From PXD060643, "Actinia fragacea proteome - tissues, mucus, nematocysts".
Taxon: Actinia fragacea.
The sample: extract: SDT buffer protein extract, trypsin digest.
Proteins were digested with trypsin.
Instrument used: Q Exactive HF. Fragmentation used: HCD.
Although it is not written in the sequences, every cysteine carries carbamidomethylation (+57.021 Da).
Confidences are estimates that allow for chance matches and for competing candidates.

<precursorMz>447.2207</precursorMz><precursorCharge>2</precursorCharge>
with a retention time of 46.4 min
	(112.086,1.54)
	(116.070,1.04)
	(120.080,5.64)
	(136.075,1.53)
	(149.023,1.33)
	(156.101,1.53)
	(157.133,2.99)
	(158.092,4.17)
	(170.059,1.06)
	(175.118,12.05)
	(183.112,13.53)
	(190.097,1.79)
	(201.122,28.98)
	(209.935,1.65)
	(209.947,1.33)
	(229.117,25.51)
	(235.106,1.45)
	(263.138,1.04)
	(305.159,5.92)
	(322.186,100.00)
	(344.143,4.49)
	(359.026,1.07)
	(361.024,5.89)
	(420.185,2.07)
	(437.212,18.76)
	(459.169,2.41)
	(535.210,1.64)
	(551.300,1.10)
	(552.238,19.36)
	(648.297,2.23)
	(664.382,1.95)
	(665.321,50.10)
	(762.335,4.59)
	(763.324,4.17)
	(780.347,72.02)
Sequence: IDLDDFR [0.99]
Molecular formula: C39H60N10O14 | Error: -2.5 ppm | Explained intensity: 90% | Backbone bonds with an ion: 6 of 6 | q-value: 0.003 | Order taken from the database: none
Peak identities:
m/z 112.086: immonium R-NH3
m/z 120.080: immonium F
m/z 158.092: y1-NH3
m/z 175.118: y1
m/z 201.122: a2
m/z 229.117: b2
m/z 305.159: y2-NH3
m/z 322.186: y2
m/z 344.143: int(DLD)
m/z 420.185: y3-NH3
m/z 437.212: y3
m/z 459.169: int(DLDD)
m/z 535.210: y4-NH3
m/z 552.238: y4
m/z 648.297: y5-NH3
m/z 665.321: y5
m/z 762.335: y6-H2O
m/z 763.324: y6-NH3
m/z 780.347: y6